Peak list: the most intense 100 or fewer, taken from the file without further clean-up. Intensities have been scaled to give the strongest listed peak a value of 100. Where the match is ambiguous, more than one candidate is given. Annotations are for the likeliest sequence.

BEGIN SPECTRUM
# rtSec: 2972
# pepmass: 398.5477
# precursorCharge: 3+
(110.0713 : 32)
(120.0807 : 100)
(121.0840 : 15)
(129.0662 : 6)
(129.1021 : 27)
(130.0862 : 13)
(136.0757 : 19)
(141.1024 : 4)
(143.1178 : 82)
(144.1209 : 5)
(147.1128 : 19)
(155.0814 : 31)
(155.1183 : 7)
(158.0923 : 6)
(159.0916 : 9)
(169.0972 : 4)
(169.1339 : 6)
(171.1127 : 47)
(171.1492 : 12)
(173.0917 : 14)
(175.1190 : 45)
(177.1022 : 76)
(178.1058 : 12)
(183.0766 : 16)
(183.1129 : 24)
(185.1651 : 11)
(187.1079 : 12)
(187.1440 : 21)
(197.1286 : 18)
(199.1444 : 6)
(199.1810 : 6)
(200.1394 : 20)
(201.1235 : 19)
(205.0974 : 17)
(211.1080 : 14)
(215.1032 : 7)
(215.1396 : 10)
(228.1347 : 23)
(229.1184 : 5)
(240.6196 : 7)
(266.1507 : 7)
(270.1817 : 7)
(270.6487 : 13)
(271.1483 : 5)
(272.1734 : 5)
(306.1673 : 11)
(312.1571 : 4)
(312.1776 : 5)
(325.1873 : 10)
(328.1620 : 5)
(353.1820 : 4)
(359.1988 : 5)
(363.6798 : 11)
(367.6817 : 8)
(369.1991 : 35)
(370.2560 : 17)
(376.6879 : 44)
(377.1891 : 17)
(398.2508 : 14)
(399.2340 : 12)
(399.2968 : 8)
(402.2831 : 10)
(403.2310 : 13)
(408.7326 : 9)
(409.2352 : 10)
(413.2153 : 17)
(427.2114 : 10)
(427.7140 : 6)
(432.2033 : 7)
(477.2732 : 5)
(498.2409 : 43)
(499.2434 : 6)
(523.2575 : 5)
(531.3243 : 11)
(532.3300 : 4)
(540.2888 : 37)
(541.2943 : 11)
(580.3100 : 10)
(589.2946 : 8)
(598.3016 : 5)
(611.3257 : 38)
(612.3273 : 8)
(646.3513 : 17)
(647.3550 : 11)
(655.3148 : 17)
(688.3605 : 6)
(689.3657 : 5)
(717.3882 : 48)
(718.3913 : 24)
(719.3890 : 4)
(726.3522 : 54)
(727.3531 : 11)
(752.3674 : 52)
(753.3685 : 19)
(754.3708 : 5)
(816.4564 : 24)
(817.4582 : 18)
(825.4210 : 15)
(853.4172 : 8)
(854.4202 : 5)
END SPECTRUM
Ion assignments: 175.1190 y(1); 403.2310 y(3); 540.2888 y(4); 270.6487 y(4)^2; 655.3148 y(5); 328.1620 y(5)^2; 752.3674 y(6); 376.6879 y(6)^2; 853.4172 y(7); 427.2114 y(7)^2; 228.1347 b(2); 158.0923 y(1)-NH3; 523.2575 y(4)-NH3; 367.6817 y(6)-H2O^2; 211.1080 b(2)-NH3; 200.1394 a(2); 110.0713 imm. H; 271.1483 y(4)^2 13C; 377.1891 y(6)^2 13C; 427.7140 y(7)^2 13C; 541.2943 y(4) 13C; 753.3685 y(6) 13C; 754.3708 y(6) 13C2; 854.4202 y(7) 13C
Call: LNLTPDHLDR
Confidence in the match: 0.99
Precursor error: +1.0 ppm
Intensity explained: 25%
Backbone bonds with an ion: 7 of 9
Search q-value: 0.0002
Source protein: UDP-N-acetylmuramoylalanine--D-glutamate ligase (murD, A0A857DK51)
Residues: 182-191
Species: Dehalobacter restrictus
Observed mass: 1192.621 Da
Cleavage: one end was not made by the enzyme
Order not fixed by the main ion series: L1-N2, L8-D9

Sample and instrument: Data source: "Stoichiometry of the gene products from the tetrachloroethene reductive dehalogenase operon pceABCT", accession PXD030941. The sample comes from Dehalobacter restrictus. Digestion: trypsin. Setup: Orbitrap Exploris 480, HCD.